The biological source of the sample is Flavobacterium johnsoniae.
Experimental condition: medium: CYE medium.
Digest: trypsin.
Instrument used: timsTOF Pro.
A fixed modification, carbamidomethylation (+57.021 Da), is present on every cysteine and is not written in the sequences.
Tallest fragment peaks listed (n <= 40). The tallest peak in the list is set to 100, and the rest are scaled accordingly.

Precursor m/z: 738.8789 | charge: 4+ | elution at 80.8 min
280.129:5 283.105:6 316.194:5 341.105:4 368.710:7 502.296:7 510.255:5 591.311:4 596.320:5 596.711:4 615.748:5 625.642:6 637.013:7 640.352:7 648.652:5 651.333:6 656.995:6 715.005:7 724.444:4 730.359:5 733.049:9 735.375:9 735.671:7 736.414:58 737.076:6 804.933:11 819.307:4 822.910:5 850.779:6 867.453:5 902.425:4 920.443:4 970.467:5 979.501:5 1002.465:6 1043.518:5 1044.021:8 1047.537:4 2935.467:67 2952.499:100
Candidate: QNDEKTSLEIWKDALTNVMPHVEVR
Assignment confidence: about even, 60%
Also possible: another sequence or form, about even, 40%
Identified fragments: y4 at 502.30; y6 at 736.41; y6++ at 368.71; y7 at 867.45; y10++ at 591.31; y14++ at 804.93; precursor at 2952.50